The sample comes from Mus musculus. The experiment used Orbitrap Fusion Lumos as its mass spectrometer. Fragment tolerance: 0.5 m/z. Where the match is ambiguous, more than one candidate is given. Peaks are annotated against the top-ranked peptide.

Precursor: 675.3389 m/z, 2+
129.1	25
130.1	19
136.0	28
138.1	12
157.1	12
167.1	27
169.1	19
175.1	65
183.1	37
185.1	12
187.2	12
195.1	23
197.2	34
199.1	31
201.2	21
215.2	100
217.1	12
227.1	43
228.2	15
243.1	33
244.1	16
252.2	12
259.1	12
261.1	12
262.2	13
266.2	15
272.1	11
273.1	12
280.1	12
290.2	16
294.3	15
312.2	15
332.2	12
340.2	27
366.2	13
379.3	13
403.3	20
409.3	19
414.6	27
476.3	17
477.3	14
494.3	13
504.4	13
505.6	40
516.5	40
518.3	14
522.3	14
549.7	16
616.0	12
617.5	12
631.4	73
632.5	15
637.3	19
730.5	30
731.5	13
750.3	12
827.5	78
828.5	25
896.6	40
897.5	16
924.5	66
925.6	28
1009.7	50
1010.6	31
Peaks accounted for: 175.1 [y1] | 290.2 [y2] | 403.3 [y3] | 516.5 [y4] | 631.4 [y5] | 730.5 [y6] | 827.5 [y7] | 243.1 [b2] | 157.1 [y1-H2O] | 272.1 [y2-H2O] | 273.1 [y2-NH3] | 896.6 [y8-H3PO4] | 1009.7 [y9-H3PO4] | 505.6 [y9-H3PO4 2+] | 522.3 [b5-H3PO4] | 215.2 [a2] | 632.5 [y5 13C] | 731.5 [y6 13C] | 828.5 [y7 13C] | 897.5 [y8-H3PO4 13C] | 1010.6 [y9-H3PO4 13C]
Candidate peptides:
#1 EILS(+79.97)PVDIIDR (prob. 99%)
Precursor error: -0.5 ppm; Bonds covered: 8 of 10; Source protein: Phospholipid phosphatase 3 (Plpp3, Q99JY8); Position in protein: 295-305; Taxon: Mus musculus; Residues whose order the peaks leave open: E1-I2, L3-S4